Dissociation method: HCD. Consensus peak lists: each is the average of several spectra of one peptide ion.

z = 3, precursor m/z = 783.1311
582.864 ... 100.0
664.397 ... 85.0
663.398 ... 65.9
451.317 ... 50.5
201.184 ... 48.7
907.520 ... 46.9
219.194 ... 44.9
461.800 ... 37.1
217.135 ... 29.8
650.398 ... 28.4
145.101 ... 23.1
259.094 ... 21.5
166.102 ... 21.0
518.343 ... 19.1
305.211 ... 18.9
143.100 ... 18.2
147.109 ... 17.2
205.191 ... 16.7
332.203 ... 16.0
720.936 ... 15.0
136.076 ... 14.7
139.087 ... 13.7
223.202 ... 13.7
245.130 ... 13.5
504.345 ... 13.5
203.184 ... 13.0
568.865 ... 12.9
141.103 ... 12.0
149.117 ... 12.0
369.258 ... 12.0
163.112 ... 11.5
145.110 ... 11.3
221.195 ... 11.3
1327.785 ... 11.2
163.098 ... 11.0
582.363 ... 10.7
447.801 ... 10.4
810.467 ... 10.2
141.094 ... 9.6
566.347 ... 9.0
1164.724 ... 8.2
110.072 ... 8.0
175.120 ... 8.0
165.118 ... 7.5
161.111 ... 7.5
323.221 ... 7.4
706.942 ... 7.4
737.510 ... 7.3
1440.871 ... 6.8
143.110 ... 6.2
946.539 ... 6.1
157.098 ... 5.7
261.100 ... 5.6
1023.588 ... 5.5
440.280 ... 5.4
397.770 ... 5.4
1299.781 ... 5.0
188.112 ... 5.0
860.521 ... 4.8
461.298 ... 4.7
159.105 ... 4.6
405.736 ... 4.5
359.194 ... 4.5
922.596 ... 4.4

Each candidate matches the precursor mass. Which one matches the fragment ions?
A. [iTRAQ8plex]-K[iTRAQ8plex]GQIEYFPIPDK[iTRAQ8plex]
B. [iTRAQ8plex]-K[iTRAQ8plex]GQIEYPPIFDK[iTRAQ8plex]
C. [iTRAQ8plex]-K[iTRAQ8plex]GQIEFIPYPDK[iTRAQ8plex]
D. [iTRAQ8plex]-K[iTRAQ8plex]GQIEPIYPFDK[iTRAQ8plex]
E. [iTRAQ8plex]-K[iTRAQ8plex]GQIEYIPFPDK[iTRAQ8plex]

E = [iTRAQ8plex]-K[iTRAQ8plex]GQIEYIPFPDK[iTRAQ8plex]. Matched fragment ions of the b and y series: 14 for A, 12 for B, 12 for C, 12 for D and 19 for E.

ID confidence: 99%
Peak assignments: 136.076 immonium Y; 217.135 int PF-CO; 245.130 int PF; 305.211 intact tag; 332.203 y3²⁺; 369.258 b1²⁺; 397.770 b2²⁺; 405.736 y4²⁺; 451.317 y1; 461.800 b3²⁺; 518.343 b4²⁺; 566.347 y2; 582.864 b5²⁺; 663.398 y3; 664.397 b6²⁺; 720.936 b7²⁺; 737.510 b1; 810.467 y4; 907.520 y5; 922.596 b3; 1164.724 b5; 1299.781 a6; 1327.785 b6; 1440.871 b7